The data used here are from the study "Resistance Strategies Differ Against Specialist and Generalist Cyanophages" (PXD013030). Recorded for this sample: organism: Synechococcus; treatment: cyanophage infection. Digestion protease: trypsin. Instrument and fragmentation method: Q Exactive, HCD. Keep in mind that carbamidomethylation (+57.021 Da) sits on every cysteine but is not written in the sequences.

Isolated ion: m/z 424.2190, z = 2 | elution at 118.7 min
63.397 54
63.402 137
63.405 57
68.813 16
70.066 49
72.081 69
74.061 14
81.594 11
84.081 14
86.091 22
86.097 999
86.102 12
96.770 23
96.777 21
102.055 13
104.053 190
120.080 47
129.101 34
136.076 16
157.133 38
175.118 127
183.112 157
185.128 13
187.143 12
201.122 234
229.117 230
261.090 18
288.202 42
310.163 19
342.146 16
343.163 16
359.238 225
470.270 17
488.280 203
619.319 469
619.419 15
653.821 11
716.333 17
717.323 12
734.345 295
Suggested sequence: LDMEAIR
Chance of being right: 99%
Modifications: none
Molecular formula: C35H62N10O12S
Precursor mass error: -4.1 ppm
Share of listed intensity explained: 80%
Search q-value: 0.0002
Ions assigned: immonium L/I 86.10, immonium E 102.06, immonium M 104.05, int. AI-28 157.13, y1 175.12, int. AI 185.13, a2 201.12, b2 229.12, int. ME 261.09, y2 288.20, y5(2+) 310.16, b3-18 342.15, y3 359.24, y4-18 470.27, y4 488.28, y5 619.32, y6-18 716.33, y6-17 717.32, y6 734.35